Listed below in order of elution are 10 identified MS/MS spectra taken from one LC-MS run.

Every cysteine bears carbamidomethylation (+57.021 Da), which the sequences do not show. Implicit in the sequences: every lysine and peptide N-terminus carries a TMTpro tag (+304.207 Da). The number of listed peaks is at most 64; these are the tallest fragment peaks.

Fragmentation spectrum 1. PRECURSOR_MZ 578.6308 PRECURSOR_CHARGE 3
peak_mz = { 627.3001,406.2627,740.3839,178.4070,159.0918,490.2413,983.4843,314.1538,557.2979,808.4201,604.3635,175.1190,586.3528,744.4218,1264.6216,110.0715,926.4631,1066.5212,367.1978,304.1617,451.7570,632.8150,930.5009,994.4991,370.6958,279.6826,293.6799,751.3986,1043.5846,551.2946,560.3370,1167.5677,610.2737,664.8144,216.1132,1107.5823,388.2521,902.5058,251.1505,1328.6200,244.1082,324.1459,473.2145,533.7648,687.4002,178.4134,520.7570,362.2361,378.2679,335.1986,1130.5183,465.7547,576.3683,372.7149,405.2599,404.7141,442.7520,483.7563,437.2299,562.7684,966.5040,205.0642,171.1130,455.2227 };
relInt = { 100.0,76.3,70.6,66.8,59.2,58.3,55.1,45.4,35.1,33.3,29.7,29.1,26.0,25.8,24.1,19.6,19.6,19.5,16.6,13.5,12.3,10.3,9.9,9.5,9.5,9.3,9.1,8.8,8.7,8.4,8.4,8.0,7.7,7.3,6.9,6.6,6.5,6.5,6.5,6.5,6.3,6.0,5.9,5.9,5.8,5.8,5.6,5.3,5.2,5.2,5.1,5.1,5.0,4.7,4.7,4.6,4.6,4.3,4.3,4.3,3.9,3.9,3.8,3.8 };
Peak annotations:
- y1 +R, 175.1190
- y2 +E, 304.1617
- y3 +W, 490.2413
- y4 +H, 627.3001
- y4^2, 314.1538
- y5 +L, 740.3839
- y5^2, 370.6958
- y6 +W, 926.4631
- y7 +G, 983.4843
- y8 +M[+15.9949], 1130.5183
- y10 +PT, 1328.6200
- y10^2, 664.8144
- b1 +T, 406.2627
- b3 +PT, 604.3635
- b4 +M[+15.9949], 751.3986
- b5 +G, 808.4201
- b6 +W, 994.4991
- b7 +L, 1107.5823
- y3-NH3, 473.2145
- y4-NH3, 610.2737
- y6-NH3^2, 455.2227
- y8-CH4SO, 1066.5212
- y9-CH4SO, 1167.5677
- y10-CH4SO, 1264.6216
- y10-CH4SO^2, 632.8150
- b3-H2O, 586.3528
- b4-CH4SO, 687.4002
- b5-CH4SO, 744.4218
- b6-CH4SO, 930.5009
- b7-CH4SO, 1043.5846
- a1, 378.2679
- a3, 576.3683
- a6, 966.5040
- precursor-CH4SO^3, 557.2979
- internal M[+15.9949]G, 205.0642
- internal GW-CO, 216.1132
- internal GW, 244.1082
- internal LH, 251.1505
- internal HW, 324.1459
- internal WLH, 437.2299
- H immonium, 110.0715
- W immonium, 159.0918
Plausible peptides:
1. TPTM[+15.9949]GWLHWER | 99%
Chemical formula: C73[13C]7H117N19[15N]2O20S
Bonds covered: 9 of 10
Measured neutral mass: 1732.871 Da

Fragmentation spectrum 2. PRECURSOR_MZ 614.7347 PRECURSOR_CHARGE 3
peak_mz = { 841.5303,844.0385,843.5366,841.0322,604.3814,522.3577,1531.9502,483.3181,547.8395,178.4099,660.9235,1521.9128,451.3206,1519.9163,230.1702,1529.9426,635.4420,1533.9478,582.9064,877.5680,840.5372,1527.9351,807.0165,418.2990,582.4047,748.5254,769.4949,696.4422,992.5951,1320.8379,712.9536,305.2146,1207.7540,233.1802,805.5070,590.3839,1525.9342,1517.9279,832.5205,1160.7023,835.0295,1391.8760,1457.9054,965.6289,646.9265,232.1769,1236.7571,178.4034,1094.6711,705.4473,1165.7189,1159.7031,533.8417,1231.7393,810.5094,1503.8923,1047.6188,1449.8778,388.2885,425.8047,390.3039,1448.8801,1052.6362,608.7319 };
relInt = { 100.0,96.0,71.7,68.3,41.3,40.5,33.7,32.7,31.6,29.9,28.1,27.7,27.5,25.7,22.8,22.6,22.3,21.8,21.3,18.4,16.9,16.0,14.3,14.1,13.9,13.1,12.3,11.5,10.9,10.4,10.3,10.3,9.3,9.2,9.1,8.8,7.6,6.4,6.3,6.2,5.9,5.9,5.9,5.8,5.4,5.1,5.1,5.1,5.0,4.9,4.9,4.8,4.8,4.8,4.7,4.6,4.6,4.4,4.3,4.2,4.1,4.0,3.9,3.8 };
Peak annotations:
- y1 +K, 451.3206
- y2 +A, 522.3577
- y3 +I, 635.4420
- y4 +L, 748.5254
- y5 +E, 877.5680
- y6 +D, 992.5951
- y7^2 +K, 712.9536
- b1 +L, 418.2990
- b2^2 +K, 425.8047
- b3 +D, 965.6289
- b3^2, 483.3181
- b4 +E, 1094.6711
- b4^2, 547.8395
- b5 +L, 1207.7540
- b5^2, 604.3814
- b6 +I, 1320.8379
- b6^2, 660.9235
- b7 +A, 1391.8760
- b7^2, 696.4422
- a1, 390.3039
- precursor-H2O^3, 608.7319
- whole tag, 305.2146
Plausible peptides:
1. LKDELIAK | 99%
Chemical formula: C66[13C]21H151N13[15N]6O22
Bonds covered: 7 of 7
Measured neutral mass: 1841.182 Da

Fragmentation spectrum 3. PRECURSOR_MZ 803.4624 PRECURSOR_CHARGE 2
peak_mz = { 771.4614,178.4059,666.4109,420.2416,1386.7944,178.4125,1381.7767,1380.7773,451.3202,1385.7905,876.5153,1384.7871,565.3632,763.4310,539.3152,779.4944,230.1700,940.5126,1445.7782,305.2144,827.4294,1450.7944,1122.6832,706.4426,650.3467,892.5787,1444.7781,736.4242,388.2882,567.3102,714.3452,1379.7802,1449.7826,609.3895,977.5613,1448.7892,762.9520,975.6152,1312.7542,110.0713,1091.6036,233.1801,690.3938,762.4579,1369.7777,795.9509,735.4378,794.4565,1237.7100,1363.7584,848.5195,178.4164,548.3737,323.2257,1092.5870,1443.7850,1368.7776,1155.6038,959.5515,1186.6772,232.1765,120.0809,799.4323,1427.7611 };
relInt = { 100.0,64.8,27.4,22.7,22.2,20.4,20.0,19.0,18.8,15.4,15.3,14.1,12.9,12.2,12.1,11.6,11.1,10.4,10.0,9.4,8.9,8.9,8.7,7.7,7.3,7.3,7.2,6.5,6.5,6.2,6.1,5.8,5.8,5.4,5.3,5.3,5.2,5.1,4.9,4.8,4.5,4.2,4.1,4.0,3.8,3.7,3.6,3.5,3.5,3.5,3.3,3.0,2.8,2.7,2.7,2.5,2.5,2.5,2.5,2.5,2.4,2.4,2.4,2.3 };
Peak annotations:
- y1 +K, 451.3202
- y2 +N, 565.3632
- y3 +T, 666.4109
- y4 +I, 779.4944
- y5 +L, 892.5787
- y7 +FM[+15.9949], 1186.6772
- b1 +D, 420.2416
- b2 +F, 567.3102
- b3 +M[+15.9949], 714.3452
- b4 +L, 827.4294
- b5 +I, 940.5126
- b7 +TN, 1155.6038
- y6-CH4SO, 975.6152
- y7-CH4SO, 1122.6832
- b3-CH4SO, 650.3467
- b4-CH4SO, 763.4310
- b5-CH4SO, 876.5153
- b6-CH4SO, 977.5613
- b7-CH4SO, 1091.6036
- a2, 539.3152
- a4, 799.4323
- precursor-CH4SO^2, 771.4614
- precursor-H2O^2, 794.4565
- F immonium, 120.0809
- whole tag, 305.2144
Plausible peptides:
1. DFM[+15.9949]LITNK | 99%
Chemical formula: C60[13C]14H122N12[15N]4O20S
Bonds covered: 7 of 7
Measured neutral mass: 1604.910 Da

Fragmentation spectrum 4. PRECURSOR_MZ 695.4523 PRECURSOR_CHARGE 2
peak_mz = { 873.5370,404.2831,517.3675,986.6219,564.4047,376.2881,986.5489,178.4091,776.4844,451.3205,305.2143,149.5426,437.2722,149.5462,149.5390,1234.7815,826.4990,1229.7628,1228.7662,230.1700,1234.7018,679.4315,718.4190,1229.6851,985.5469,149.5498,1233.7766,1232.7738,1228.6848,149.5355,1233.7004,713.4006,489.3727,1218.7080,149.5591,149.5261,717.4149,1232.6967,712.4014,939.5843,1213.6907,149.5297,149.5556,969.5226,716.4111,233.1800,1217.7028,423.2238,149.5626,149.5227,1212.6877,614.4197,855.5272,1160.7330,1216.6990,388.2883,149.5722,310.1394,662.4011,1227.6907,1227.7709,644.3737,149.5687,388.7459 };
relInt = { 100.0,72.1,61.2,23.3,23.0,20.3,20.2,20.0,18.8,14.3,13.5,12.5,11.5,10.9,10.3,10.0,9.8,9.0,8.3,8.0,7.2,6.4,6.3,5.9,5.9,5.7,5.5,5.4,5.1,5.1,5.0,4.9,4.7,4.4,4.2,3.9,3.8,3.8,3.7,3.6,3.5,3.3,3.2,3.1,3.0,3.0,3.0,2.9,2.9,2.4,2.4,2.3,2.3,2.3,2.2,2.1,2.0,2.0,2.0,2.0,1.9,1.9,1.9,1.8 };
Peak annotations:
- y1 +K, 451.3205
- y2 +L, 564.4047
- y3 +D, 679.4315
- y4 +P, 776.4844
- y4^2, 388.7459
- y5 +P, 873.5370
- y5^2, 437.2722
- y6 +L, 986.6219
- b1 +V, 404.2831
- b2 +L, 517.3675
- b3 +P, 614.4197
- b5 +PD, 826.4990
- b6 +L, 939.5843
- y3-NH3, 662.4011
- y5-H2O, 855.5272
- a1, 376.2881
- a2, 489.3727
- internal PPD, 310.1394
- internal LPPD, 423.2238
- whole tag, 305.2143
Plausible peptides:
1. VLPPDLK | 99%
Chemical formula: C53[13C]14H114N10[15N]4O16
Bonds covered: 6 of 6
Measured neutral mass: 1388.890 Da

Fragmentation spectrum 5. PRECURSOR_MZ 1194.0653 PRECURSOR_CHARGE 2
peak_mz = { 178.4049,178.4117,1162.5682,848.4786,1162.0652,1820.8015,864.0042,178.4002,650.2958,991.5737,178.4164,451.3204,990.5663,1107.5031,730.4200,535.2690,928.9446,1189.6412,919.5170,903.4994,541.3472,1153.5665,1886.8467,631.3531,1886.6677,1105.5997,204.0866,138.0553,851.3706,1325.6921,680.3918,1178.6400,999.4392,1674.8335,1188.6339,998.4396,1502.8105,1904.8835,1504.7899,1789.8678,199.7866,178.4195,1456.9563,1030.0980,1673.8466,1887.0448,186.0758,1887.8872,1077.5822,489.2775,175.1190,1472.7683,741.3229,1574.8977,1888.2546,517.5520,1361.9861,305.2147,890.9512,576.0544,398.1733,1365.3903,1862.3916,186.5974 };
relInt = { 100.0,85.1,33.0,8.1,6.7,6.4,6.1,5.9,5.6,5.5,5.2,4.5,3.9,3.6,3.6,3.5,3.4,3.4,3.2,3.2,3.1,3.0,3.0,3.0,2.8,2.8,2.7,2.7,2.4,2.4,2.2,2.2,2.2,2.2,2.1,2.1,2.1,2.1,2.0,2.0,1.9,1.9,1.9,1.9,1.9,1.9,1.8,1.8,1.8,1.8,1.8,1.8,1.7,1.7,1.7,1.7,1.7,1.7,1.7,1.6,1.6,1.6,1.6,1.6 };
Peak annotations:
- y1 +R, 175.1190
- y4 +SNL, 489.2775
- y6 +AA, 631.3531
- y7 +V, 730.4200
- y9 +FI, 990.5663
- y10 +D, 1105.5997
- b2 +DD, 535.2690
- b3 +D, 650.2958
- b5 +SN, 851.3706
- b6 +F, 998.4396
- y11-CH4SO, 1188.6339
- y12-CH4SO, 1325.6921
- y13-CH4SO, 1472.7683
- y15-CH4SO, 1673.8466
- precursor-CH4SO^2, 1162.0652
- whole tag, 305.2147
- b6 13C, 999.4392
Plausible peptides:
1. DDDSNFHM[+15.9949]DFIVAASNLR | 90%
Chemical formula: C96[13C]7H156N26[15N]2O35S
Bonds covered: 10 of 17
Measured neutral mass: 2386.116 Da

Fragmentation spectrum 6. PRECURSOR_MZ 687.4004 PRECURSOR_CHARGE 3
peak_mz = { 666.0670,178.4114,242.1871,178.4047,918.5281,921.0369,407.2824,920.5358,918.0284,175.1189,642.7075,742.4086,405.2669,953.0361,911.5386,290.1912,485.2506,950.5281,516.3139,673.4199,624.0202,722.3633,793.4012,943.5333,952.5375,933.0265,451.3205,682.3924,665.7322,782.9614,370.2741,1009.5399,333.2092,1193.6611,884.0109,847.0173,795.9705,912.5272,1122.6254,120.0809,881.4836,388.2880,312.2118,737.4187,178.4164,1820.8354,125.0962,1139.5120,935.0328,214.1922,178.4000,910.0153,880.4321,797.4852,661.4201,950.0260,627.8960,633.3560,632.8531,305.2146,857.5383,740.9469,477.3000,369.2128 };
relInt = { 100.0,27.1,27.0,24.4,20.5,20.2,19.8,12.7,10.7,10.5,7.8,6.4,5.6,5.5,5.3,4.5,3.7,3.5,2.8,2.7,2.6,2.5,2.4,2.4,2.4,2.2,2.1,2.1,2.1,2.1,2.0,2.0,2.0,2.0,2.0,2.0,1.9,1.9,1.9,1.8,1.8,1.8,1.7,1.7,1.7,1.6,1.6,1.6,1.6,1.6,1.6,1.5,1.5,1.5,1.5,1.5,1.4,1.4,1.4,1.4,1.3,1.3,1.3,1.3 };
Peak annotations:
- y1 +R, 175.1189
- y4 +LVE, 516.3139
- y6 +PE, 742.4086
- b2 +TA, 477.3000
- b4 +M[+15.9949]L, 737.4187
- b14^2, 943.5333
- y7-NH3, 881.4836
- y8-NH3, 1009.5399
- y9-NH3, 1122.6254
- y10-NH3, 1193.6611
- b4-CH4SO, 673.4199
- b6-CH4SO, 857.5383
- b14-NH3^2, 935.0328
- precursor-CH4SO^3, 666.0670
- whole tag, 305.2146
Plausible peptides:
1. TAM[+15.9949]LLALQRPELVER | 90%
Chemical formula: C84[13C]7H159N23[15N]2O26S
Bonds covered: 5 of 14
Measured neutral mass: 2059.179 Da

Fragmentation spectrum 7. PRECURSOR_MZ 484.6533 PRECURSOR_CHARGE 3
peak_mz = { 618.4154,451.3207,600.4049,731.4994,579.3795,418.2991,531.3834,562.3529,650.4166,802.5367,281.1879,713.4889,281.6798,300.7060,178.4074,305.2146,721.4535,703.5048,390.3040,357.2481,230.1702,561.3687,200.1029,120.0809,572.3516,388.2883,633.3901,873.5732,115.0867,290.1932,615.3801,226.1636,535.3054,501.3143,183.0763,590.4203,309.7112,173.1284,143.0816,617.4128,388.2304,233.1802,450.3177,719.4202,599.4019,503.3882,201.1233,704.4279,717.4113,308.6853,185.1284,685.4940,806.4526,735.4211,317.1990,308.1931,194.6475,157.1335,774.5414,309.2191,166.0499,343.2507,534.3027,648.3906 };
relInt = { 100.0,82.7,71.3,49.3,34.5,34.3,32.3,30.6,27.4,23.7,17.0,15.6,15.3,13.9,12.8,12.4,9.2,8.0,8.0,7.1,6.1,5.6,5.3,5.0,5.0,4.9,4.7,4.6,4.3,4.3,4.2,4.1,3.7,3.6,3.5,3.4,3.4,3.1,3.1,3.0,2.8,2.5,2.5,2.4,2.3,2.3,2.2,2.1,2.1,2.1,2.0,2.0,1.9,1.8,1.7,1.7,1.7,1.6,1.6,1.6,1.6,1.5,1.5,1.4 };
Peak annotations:
- y1 +K, 451.3207
- y1^2, 226.1636
- y2 +Q, 579.3795
- y2^2, 290.1932
- y3 +A, 650.4166
- y4 +A, 721.4535
- b1 +L, 418.2991
- b2 +I, 531.3834
- b3 +S, 618.4154
- b4 +L, 731.4994
- b5 +A, 802.5367
- b6 +A, 873.5732
- y2-H2O, 561.3687
- y2-NH3, 562.3529
- y2-NH3^2, 281.6798
- y3-NH3, 633.3901
- y3-NH3^2, 317.1990
- y4-NH3, 704.4279
- b3-H2O, 600.4049
- b4-H2O, 713.4889
- a1, 390.3040
- a2, 503.3882
- a3, 590.4203
- a4, 703.5048
- a5, 774.5414
- internal AA-CO, 115.0867
- internal AA, 143.0816
- internal LA-CO, 157.1335
- internal IS-CO, 173.1284
- internal LA, 185.1284
- internal AQ, 200.1029
- internal IS, 201.1233
- whole tag, 305.2146
Plausible peptides:
1. LISLAAQK | 99%
Chemical formula: C54[13C]14H120N12[15N]4O17
Bonds covered: 7 of 7
Measured neutral mass: 1450.938 Da
Another precursor seems to contribute: TELSFALVNR, 3+, precursor 485.28. Ions: y3 388.2304, y4 501.3143, b2 535.3054, y5 572.3516, b3 648.3906, y6 719.4202, b4 735.4211, y7 806.4526

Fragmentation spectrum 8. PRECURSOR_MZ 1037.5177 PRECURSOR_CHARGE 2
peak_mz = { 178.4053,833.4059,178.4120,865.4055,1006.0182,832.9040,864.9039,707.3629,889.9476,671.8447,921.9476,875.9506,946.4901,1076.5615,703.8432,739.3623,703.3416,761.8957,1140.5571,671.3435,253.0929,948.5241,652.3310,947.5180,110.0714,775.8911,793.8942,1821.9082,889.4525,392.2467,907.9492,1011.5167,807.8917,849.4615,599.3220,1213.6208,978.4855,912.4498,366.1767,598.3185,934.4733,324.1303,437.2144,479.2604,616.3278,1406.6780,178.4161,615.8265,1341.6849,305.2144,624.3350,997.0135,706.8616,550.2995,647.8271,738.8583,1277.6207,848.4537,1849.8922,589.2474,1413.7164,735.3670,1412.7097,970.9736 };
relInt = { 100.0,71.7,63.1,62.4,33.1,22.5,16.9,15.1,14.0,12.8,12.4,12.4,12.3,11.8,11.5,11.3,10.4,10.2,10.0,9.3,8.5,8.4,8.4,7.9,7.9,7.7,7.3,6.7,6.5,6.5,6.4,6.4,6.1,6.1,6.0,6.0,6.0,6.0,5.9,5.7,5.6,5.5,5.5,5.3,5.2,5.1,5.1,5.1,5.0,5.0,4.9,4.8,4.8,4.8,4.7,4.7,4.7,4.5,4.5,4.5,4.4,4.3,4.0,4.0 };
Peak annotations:
- y5, 598.3185
- y8 +HQA, 934.4733
- b1 +S, 392.2467
- b3 +ME, 652.3310
- b5 +M[+15.9949]L, 912.4498
- b6 +V, 1011.5167
- b7 +E, 1140.5571
- b8 +H, 1277.6207
- b9^2 +Q, 703.3416
- b10^2 +A, 738.8583
- b12^2 +HD, 864.9039
- b4-CH4SO, 735.3670
- b5-CH4SO, 848.4537
- b6-CH4SO, 947.5180
- b7-CH4SO, 1076.5615
- b8-CH4SO, 1213.6208
- b9-CH4SO, 1341.6849
- b10-CH4SO, 1412.7097
- a3, 624.3350
- H immonium, 110.0714
- whole tag, 305.2144
- b9^2 13C, 703.8432
- b6-CH4SO 13C, 948.5241
- b10-CH4SO 13C, 1413.7164
Plausible peptides:
1. SMEM[+15.9949]LVEHQAHDILT | 95%
Chemical formula: C82[13C]7H145N21[15N]2O29S2
Bonds covered: 9 of 14
Measured neutral mass: 2073.021 Da

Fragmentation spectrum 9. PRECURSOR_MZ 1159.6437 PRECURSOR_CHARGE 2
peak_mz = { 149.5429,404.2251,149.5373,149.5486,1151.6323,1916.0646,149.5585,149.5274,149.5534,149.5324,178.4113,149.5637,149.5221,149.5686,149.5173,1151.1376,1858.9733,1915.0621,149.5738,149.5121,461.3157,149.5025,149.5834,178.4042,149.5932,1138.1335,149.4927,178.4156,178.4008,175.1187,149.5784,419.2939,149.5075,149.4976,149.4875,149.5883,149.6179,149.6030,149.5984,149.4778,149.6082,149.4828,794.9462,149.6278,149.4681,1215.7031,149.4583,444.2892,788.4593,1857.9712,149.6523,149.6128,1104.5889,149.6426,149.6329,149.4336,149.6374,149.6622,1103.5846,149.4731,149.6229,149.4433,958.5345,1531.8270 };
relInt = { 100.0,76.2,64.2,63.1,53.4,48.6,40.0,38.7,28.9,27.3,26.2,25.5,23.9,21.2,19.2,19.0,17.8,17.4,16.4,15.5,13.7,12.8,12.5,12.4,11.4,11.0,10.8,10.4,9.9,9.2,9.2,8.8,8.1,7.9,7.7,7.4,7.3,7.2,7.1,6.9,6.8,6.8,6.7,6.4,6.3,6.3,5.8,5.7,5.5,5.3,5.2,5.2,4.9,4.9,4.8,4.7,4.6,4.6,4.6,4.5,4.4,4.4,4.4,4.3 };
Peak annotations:
- y1 +R, 175.1187
- y4 +GAT, 404.2251
- y10, 1103.5846
- y17, 1857.9712
- b1 +R, 461.3157
- b4 +PTE, 788.4593
- b8, 1215.7031
- b14, 1915.0621
- precursor-NH3^2, 1151.1376
- y10 13C, 1104.5889
Plausible peptides:
1. RPTELLSNPQFIVDGATR | 90%
Chemical formula: C96[13C]7H169N27[15N]2O31
Bonds covered: 5 of 17
Measured neutral mass: 2317.273 Da

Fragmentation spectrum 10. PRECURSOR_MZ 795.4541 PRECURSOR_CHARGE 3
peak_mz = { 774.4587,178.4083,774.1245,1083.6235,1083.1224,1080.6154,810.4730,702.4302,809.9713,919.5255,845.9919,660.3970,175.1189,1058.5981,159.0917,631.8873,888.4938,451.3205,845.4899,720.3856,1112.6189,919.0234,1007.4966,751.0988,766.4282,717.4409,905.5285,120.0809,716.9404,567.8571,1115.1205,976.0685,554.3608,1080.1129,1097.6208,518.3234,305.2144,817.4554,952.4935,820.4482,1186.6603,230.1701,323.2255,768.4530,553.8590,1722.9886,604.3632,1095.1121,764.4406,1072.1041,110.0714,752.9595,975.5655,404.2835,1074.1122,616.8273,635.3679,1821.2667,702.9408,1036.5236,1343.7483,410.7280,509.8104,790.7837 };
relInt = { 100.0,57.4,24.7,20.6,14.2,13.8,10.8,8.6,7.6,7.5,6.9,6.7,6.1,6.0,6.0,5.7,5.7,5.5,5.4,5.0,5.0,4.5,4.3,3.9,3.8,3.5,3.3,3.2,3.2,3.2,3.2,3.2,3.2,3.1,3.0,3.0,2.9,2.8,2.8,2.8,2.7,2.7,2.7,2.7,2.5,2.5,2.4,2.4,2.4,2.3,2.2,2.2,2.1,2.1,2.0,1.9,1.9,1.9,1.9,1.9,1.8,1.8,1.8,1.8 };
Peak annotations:
- y1 +R, 175.1189
- y6, 766.4282
- y8 +AD, 952.4935
- b7^2, 518.3234
- b8^2 +V, 567.8571
- b9^2 +Q, 631.8873
- b10^2 +G, 660.3970
- b11^2 +L, 716.9404
- b13^2 +AD, 809.9713
- b14^2 +A, 845.4899
- b15^2 +F, 919.0234
- b16^2 +I, 975.5655
- y6-CH4SO, 702.4302
- y7-CH4SO, 817.4554
- y8-CH4SO, 888.4938
- y10-CH4SO, 1058.5981
- y11-CH4SO, 1186.6603
- y11-H2O^2, 616.8273
- y17-CH4SO, 1722.9886
- b7-NH3^2, 509.8104
- precursor-CH4SO^3, 774.1245
- H immonium, 110.0714
- F immonium, 120.0809
- whole tag, 305.2144
- b11^2 13C, 717.4409
- b13^2 13C, 810.4730
- b14^2 13C, 845.9919
- b15^2 13C, 919.5255
- b16^2 13C, 976.0685
Plausible peptides:
1. HRPIGIGVQGLADAFILM[+15.9949]R | 90%
Chemical formula: C101[13C]7H179N29[15N]2O27S
Bonds covered: 10 of 18
Measured neutral mass: 2383.340 Da

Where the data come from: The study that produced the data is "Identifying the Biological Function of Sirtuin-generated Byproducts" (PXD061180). organism=Homo sapiens. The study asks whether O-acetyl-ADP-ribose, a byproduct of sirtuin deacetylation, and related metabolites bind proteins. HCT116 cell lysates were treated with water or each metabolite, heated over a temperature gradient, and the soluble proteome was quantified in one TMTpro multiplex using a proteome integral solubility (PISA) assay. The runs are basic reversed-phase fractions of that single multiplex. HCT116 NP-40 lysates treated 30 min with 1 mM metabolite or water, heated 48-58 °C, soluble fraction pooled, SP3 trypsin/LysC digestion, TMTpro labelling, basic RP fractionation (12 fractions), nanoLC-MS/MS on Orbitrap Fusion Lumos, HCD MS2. Recorded for this sample: strain: HCT116; material: cell lysate; extract: soluble fraction after 48-58 °C heat gradient; multiplexed treatments: water control, O-acetyl-ADP-ribose, ADP-ribose, nicotinamide, NAD, AMP (1 mM each). Digest: trypsin. The fragmentation method was HCD, and the measurements were made on Orbitrap Fusion Lumos.